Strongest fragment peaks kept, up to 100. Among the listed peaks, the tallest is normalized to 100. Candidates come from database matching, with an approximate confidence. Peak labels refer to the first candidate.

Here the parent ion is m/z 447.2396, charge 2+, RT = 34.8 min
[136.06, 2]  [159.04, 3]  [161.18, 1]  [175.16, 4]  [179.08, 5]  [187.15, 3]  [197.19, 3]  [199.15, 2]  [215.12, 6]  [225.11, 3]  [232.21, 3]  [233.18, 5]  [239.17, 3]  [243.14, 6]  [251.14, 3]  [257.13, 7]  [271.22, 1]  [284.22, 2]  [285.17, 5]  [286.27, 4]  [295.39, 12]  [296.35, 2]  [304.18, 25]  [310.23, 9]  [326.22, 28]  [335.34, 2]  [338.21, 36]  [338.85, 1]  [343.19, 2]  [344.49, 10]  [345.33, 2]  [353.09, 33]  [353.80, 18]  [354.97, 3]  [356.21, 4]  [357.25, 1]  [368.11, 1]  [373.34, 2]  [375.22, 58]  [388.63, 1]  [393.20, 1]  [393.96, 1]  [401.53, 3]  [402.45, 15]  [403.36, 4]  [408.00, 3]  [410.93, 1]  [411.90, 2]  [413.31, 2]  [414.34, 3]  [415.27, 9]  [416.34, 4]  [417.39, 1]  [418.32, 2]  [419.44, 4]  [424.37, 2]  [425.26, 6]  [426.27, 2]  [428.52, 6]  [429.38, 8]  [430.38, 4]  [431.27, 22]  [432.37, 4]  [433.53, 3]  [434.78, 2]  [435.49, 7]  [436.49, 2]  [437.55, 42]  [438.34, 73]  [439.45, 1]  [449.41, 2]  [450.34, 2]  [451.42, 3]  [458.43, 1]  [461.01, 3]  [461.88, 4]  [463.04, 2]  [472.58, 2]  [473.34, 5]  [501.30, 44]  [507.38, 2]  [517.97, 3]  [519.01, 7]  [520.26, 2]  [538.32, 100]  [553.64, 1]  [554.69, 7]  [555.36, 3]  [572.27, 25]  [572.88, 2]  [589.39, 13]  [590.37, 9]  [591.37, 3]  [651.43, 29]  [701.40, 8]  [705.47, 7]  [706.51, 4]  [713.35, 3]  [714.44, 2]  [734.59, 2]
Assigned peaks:
  175.16 y1 +R
  304.18 y2 +E
  375.22 y3 +A
  538.32 y4 +Y
  651.43 y5 +I
  326.22 y5^2
  243.14 b2 +EI
  356.21 b3 +I
  590.37 b5 +YA
  225.11 b2-18
  338.21 b3-18
  501.30 b4-18
  572.27 b5-18
  701.40 b6-18
  215.12 a2
  438.34 p-18^2
  591.37 b5 iso1
Proposed sequence: EIIYAER (98%)
Modified residues: none
Elemental formula: C40H64N10O13
Monoisotopic mass: 892.4654 Da
Bond coverage: 5 of 6
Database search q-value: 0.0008
Source protein: Protein translocase subunit SecA 1 (secA1, Q18CN0)
Precursor neutral mass: 892.465 Da

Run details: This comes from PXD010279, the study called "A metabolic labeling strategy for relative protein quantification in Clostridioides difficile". Sampled organism(s): Clostridioides difficile 630. Experimental condition: strain: 630Δerm; material: cells; extract: cytosolic protein fraction; medium: brain heart infusion (BHI) complex medium; time: late exponential phase; internal standard: 15N-labelled cells grown on 15N-CDCM. Protein cleavage by trypsin. Which instrument and fragmentation? LTQ Orbitrap Velos and CID. Fragments were measured at unit resolution, so match them within 0.5 m/z.